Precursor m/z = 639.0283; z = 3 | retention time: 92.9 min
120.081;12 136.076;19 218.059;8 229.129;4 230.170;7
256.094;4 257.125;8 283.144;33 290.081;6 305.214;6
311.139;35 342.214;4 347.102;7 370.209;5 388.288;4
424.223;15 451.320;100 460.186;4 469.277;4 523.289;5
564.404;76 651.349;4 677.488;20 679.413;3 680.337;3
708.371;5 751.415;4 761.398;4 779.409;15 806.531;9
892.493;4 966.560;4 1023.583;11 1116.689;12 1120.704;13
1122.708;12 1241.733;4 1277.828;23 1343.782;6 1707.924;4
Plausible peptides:
  YFLVGAGAIGC[+57.0215]ELLK[+304.2071] (confidence 99%)
Chemical formula: C83[13C]7H144N18[15N]2O23S
Annotated peaks:
imm. F 120.081
imm. Y 136.076
internal GC[+57.0215] 218.059
internal GAGA 257.125
a(2) 283.144
internal C[+57.0215]E 290.081
intact tag 305.214
b(2) 311.139
internal GC[+57.0215]E 347.102
b(3) 424.223
y(1) 451.320
internal IGC[+57.0215]E 460.186
b(4) 523.289
y(2) 564.404
b(6) 651.349
y(3) 677.488
b(7) 708.371
a(8) 751.415
b(8)-H2O 761.398
b(8) 779.409
y(4) 806.531
b(9) 892.493
y(5) 966.560
y(6) 1023.583

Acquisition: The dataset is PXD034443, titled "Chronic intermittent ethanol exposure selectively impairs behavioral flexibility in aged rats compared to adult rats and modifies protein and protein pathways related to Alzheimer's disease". Sample source (organism): Rattus norvegicus. Sample details: material: hippocampus; time: young adult (8 weeks old at start); tmt mix: ethanol gavage and water gavage rats; fraction: 10. Proteolysis was carried out with trypsin. The instrument was Q Exactive HF.